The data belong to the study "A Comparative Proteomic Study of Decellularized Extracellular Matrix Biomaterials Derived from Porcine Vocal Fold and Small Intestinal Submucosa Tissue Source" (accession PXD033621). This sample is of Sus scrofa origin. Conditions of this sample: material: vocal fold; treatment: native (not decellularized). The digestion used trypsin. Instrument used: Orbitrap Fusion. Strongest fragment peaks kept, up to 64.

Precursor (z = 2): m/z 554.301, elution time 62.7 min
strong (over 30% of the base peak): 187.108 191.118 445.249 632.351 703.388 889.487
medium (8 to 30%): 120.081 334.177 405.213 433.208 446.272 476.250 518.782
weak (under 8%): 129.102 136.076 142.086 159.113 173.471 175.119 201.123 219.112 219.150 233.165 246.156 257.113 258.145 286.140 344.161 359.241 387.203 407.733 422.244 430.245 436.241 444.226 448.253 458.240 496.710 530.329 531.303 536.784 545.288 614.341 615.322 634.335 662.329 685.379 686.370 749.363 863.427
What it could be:
1. AFK(cm)AWSLAR, probability 75%
Observed mass: 1106.587 Da
Ion assignments: 120.081 [F immonium] | 175.119 [y1] | 191.118 [a2] | 201.123 [int(SL)] | 219.112 [b2] | 246.156 [y2] | 258.145 [int(K(cm)A)] | 334.177 [int(FK(cm))] | 359.241 [y3] | 387.203 [b3-H2O] | 405.213 [b3] | 436.241 [y7-H2O 2+] | 444.226 [int(K(cm)AW)] | 445.249 [y7 2+] | 446.272 [y4] | 448.253 [a4] | 458.240 [b4-H2O] | 476.250 [b4] | 518.782 [y8 2+] | 614.341 [y5-H2O] | 615.322 [y5-NH3] | 632.351 [y5] | 634.335 [a5] | 662.329 [b5] | 685.379 [y6-H2O] | 703.388 [y6] | 749.363 [b6] | 889.487 [y7]